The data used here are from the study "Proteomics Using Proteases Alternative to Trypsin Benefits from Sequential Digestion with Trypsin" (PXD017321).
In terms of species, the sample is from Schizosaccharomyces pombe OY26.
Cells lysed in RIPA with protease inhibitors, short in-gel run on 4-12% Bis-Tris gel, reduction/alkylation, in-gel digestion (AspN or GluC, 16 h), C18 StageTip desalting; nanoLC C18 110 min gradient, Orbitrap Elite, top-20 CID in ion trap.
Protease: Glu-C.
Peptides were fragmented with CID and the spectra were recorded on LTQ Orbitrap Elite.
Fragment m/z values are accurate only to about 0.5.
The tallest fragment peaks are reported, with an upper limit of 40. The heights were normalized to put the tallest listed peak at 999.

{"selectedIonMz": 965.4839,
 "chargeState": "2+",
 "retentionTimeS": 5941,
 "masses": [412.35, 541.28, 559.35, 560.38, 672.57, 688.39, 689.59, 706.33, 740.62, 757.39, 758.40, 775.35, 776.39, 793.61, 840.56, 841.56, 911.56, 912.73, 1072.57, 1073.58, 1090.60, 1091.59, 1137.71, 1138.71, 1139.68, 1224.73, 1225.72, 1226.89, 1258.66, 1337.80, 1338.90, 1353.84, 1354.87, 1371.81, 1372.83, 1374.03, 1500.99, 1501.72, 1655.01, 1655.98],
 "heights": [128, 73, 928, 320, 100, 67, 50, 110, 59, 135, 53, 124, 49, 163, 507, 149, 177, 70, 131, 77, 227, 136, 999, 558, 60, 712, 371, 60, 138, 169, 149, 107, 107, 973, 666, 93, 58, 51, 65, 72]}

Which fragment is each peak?
559.35 y4; 672.57 y5 +L; 840.56 y7 +PA; 911.56 y8 +A; 1137.71 y10 +PE; 1224.73 y11 +S; 1337.80 y12 +L; 1500.99 y13 +Y; 706.33 b6; 793.61 b7 +S; 1090.60 b10 +PEA; 1258.66 b12 +PA; 1371.81 b13 +L; 1655.01 b15 +PW; 541.28 y4-H2O; 412.35 b4-H2O; 688.39 b6-H2O; 775.35 b7-H2O; 1072.57 b10-H2O; 1353.84 b13-H2O; 560.38 y4 M+1; 841.56 y7 M+1; 912.73 y8 M+1; 1091.59 b10 M+1; 1138.71 y10 M+1; 1225.72 y11 M+1; 1338.90 y12 M+1; 1354.87 b13-H2O M+1; 1372.83 b13 M+1; 1655.98 b15 M+1

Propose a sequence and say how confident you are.
1. TAQEYLSPEAPALPWKE (confidence 0.99)

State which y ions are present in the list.
y4, y5, y7, y8, y10, y11, y12 and y13.